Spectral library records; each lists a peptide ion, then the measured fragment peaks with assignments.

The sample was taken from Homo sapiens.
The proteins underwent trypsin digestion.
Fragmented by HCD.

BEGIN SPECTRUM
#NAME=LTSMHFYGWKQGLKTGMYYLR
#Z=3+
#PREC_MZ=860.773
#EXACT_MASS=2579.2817
m/z  intensidade  atribuição
110.072  26  Imm-H
129.103  44
136.077  7  Imm-Y
175.121  25  y1
187.146  17  a2
197.131  16  b2-H2O
215.141  13  b2
257.142  7  internal-HF-CO
266.153  6
269.109  11  internal-MH
284.162  46  b3-H2O
285.138  15  internal-HF
302.173  7  b3
356.143  14  internal-SMH
357.218  11
427.272  6  internal-KQGL
430.192  7
516.278  14  y8++
542.283  25  a5
570.273  36  b5
614.337  13  y4
656.848  25  y11-NH3++
665.358  12  y11++
665.863  13  y11++ 13C
673.845  11
681.327  12  b11-H2O++
689.355  14  a6
690.342  18  b11++
716.705  30
717.042  53
717.357  49  b6
719.347  12
729.404  24  y12++
730.395  25
745.379  11  y5
760.393  12
786.936  17
789.394  37  y19+++
802.398  52  y6
822.444  7  y13++
823.080  26  y20+++
827.075  7
839.435  19  b14++
849.443  6
850.961  40  y14++
854.769  60  prec-H2O+++
862.391  8  b7-H2O
880.415  19  b7
903.447  100  y7
932.486  59  y15++
937.433  6  b8
1006.027  97  y16++
1031.540  49  y8
1065.545  12  y17-H2O++
1074.553  60  y17++
1123.517  24  b9
1140.075  7  y18++
1140.577  14  y18++ 13C
1144.636  12  y9
1183.575  20  y19++
1184.095  31
1201.653  51  y10
1251.614  12  b10
1329.710  22  y11
END SPECTRUM
How sure: very high